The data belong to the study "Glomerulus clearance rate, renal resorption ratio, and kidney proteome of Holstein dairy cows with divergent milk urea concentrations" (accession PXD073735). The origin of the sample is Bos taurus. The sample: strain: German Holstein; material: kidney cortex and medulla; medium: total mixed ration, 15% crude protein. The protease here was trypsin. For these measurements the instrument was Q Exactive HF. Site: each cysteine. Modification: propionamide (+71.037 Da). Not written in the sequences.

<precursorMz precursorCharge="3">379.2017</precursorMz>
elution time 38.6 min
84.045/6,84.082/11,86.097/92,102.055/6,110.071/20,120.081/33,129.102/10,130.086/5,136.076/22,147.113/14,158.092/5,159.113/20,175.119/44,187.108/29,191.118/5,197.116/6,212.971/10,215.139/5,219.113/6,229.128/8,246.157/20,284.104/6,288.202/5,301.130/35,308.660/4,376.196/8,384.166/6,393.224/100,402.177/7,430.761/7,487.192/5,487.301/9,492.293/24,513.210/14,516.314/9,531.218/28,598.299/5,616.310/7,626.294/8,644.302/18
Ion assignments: 393.224 = y3, 86.097 = immonium L/I, 175.119 = y1, 301.130 = b2, 120.081 = immonium F, 531.218 = b4, 492.293 = y4, 136.076 = immonium Y, 110.071 = immonium H, 246.157 = y2, 644.302 = b5, 513.210 = b4-H2O, 626.294 = b5-H2O, 229.128 = y2-NH3, 376.196 = y3-NH3, 402.177 = b3, 616.310 = a5, 84.045 = immonium E-H2O, 197.116 = y3²⁺, 384.166 = b3-H2O, 219.113 = int FA, 102.055 = immonium E, 158.092 = y1-NH3, 191.118 = int FA-CO
Candidate peptides:
1. YHTEIVFAR (0.99)
PTMs: none | Chemical formula: C53H78N14O14 | Theoretical neutral mass: 1134.5822 Da | Precursor error: +0.9 ppm | Explained intensity: 77% | Cleavages seen: 7 of 8 | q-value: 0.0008 | Protein match: Sodium/potassium-transporting ATPase subunit alpha-1 (ATP1A1, Q08DA1) | Position in protein: 682-690 | Observed mass: 1134.583 Da